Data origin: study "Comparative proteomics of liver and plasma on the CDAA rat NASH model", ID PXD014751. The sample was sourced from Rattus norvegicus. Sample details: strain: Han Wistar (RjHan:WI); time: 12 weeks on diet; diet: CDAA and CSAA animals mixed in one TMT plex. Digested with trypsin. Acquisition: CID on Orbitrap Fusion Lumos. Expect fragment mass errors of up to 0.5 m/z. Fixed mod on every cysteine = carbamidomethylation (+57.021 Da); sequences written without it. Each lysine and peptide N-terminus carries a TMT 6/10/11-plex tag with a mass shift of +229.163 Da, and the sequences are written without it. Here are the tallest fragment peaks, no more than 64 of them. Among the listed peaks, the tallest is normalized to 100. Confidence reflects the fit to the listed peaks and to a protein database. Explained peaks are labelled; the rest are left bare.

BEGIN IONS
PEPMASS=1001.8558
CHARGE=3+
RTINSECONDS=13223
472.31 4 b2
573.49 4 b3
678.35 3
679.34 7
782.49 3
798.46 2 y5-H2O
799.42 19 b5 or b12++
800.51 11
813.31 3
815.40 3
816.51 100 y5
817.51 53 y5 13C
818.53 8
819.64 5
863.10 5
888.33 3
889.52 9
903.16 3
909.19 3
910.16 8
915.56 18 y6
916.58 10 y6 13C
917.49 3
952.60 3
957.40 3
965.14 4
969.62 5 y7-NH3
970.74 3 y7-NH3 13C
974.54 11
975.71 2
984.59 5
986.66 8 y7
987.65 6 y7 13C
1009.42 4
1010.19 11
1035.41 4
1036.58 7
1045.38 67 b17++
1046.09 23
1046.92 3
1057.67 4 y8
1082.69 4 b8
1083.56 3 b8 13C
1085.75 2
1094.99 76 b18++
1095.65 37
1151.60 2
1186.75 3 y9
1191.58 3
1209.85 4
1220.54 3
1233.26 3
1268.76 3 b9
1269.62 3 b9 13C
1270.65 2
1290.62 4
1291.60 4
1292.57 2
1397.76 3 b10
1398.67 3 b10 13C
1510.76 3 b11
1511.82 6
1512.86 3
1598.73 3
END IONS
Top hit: IETPEPGEWELSGYEAAVPITEK
Confidence: confident
Close rivals: none
Chemical formula: C131[13C]8H213N27[15N]2O44
Calculated mass: 3002.5530 Da
Error: -2.5 ppm
Bond coverage: 11 of 22
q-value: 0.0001
Peptide ends: one end was not made by the enzyme
Order not fixed by the main ion series: I1-E2, P4-E8, S12-Y14, P19-K23